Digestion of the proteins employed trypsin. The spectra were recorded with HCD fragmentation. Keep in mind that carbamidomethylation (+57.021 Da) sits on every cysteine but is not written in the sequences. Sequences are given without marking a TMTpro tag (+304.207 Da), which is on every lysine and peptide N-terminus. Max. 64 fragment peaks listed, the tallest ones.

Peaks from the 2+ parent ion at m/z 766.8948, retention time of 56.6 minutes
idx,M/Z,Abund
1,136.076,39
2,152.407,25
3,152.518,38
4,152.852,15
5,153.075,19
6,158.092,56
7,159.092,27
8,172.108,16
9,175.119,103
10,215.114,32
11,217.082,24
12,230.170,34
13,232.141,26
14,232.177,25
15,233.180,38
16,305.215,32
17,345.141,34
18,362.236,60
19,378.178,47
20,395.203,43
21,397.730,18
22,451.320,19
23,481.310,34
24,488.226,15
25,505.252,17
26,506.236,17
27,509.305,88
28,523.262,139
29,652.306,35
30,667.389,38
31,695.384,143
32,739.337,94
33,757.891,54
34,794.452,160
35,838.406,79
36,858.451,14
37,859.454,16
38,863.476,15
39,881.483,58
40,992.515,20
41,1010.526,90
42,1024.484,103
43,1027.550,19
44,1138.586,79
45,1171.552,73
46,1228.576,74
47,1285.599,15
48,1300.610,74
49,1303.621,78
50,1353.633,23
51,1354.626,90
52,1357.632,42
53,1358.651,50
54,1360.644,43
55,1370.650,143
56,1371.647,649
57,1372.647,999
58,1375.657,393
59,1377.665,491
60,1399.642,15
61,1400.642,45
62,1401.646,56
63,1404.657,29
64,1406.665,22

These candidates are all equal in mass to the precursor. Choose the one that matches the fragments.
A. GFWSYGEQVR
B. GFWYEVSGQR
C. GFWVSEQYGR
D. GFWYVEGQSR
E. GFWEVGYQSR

GFWVSEQYGR, option C.

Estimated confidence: 99%
Peak labels:
| m/z | ion |
|---|---|
| 136.076 | imm(Y) |
| 158.092 | y1-17 |
| 159.092 | imm(W) |
| 175.119 | y1 |
| 215.114 | y2-17 |
| 232.141 | y2 |
| 305.215 | whole tag |
| 345.141 | SEQ internal |
| 362.236 | b1 |
| 378.178 | y3-17 |
| 395.203 | y3 |
| 481.310 | a2 |
| 505.252 | y4-18 |
| 506.236 | y4-17 |
| 509.305 | b2 |
| 523.262 | y4 |
| 652.306 | y5 |
| 667.389 | a3 |
| 695.384 | b3 |
| 739.337 | y6 |
| 757.891 | precursor-18(2+) |
| 794.452 | b4 |
| 838.406 | y7 |
| 863.476 | b5-18 |
| 881.483 | b5 |
| 992.515 | b6-18 |
| 1010.526 | b6 |
| 1024.484 | y8 |
| 1138.586 | b7 |
| 1171.552 | y9 |